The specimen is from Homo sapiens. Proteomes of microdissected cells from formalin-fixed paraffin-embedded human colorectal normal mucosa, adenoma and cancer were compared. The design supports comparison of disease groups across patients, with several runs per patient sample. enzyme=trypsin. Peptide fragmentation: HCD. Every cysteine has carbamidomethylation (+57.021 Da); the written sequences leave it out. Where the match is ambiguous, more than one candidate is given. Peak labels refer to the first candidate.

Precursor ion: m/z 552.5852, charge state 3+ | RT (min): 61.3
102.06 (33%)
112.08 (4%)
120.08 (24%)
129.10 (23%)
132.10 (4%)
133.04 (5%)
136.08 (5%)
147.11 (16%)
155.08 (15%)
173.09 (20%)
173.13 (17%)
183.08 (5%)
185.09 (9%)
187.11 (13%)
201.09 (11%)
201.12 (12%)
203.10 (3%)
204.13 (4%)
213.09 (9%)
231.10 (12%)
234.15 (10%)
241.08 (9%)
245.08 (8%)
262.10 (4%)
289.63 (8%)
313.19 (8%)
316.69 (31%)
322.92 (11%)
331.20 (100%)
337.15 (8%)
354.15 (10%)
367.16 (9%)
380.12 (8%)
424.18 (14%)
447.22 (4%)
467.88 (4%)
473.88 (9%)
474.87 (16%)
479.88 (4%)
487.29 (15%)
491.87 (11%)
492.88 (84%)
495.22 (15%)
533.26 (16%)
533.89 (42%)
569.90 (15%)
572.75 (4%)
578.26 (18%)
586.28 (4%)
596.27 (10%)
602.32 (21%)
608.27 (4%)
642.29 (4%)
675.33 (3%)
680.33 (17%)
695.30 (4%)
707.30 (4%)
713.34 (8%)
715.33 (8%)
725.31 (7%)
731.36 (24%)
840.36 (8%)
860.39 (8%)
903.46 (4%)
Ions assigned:
* 102.06 = a1
* 129.10 = y1-H2O
* 147.11 = y1
* 173.09 = a2
* 183.08 = b2-H2O
* 201.09 = b2
* 234.15 = y2
* 313.19 = y3-H2O
* 331.20 = y3
* 337.15 = b4-H2O
* 367.16 = internal-PGPN[+0.9840]
* 424.18 = internal-PGPN[+0.9840]G
* 487.29 = y5
* 495.22 = internal-PGPN[+0.9840]GA
* 602.32 = y6
* 642.29 = y13-H2O^2
* 695.30 = b8
* 713.34 = y7-H2O
* 731.36 = y7
* 860.39 = y8
Peptide call: EAPGPN[+0.9840]GATEEDGVPSK [very strong]
Formula: C68H106N18O30; Monoisotopic mass: 1654.7322 Da; Precursor error: +0.9 ppm; Matched intensity: 40%; Backbone bonds with an ion: 9 of 16; Protein: Choline-phosphate cytidylyltransferase A (PCYT1A, P49585); Protein's organism: Homo sapiens; Precursor neutral mass: 1654.734 Da